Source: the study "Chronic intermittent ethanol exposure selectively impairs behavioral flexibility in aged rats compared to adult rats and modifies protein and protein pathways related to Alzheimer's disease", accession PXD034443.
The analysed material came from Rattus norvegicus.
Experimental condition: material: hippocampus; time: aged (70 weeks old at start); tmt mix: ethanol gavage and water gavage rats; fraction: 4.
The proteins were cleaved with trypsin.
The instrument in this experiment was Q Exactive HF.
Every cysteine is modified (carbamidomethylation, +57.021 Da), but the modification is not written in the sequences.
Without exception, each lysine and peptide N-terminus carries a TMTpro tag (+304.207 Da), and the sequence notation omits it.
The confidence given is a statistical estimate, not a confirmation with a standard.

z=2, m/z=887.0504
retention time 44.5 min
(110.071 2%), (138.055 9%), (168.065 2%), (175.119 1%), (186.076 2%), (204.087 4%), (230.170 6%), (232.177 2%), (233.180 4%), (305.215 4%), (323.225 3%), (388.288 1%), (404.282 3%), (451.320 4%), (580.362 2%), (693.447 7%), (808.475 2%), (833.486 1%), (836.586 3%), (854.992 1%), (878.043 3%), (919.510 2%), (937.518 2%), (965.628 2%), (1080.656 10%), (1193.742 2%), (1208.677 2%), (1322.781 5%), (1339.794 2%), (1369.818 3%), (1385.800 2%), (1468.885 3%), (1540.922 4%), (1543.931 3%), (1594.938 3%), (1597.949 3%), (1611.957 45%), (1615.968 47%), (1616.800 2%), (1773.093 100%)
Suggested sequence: VKEDLEK
Est. probability: 99%
PTMs: only the fixed ones
Precursor error: -0.2 ppm
Explained intensity: 50%
Bond coverage: 6 of 6
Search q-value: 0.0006
Stretches of unproven order: none
Fragment assignments:
| m/z | ion |
|---|---|
| 451.320 | y1 |
| 580.362 | y2 |
| 693.447 | y3 |
| 808.475 | y4 |
| 937.518 | y5 |
| 1369.818 | y6 |
| 404.282 | b1 |
| 836.586 | b2 |
| 965.628 | b3 |
| 1080.656 | b4 |
| 1193.742 | b5 |
| 1322.781 | b6 |
| 919.510 | y5-H2O |
| 878.043 | p-H2O(2+) |
| 1773.093 | p |
| 305.215 | intact tag |